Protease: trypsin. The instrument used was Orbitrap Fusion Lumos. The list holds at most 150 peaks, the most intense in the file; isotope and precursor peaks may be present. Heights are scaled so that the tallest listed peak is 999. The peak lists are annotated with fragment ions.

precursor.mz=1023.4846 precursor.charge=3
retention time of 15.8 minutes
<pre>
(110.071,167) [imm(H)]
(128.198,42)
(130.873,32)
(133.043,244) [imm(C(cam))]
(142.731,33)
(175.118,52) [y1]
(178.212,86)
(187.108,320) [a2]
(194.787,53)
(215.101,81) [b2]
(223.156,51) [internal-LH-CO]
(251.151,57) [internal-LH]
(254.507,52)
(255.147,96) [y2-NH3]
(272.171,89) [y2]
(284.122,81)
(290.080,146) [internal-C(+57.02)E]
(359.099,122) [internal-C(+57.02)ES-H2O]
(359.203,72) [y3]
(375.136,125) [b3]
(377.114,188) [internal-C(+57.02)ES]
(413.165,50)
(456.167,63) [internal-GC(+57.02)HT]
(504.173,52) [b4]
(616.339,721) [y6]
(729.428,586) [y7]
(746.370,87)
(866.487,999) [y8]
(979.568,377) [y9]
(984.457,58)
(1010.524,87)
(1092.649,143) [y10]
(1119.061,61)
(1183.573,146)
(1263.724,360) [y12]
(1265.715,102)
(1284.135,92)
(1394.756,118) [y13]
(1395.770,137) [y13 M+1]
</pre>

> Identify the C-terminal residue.
Arginine, R.

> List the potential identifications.
DVC(+57.02)ESLEGC(+57.02)HTLC(+57.02)LMGNLLHLGSLSPR (99%)

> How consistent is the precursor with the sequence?
The error is -0.9 ppm, given a calculated m/z of 1023.4855.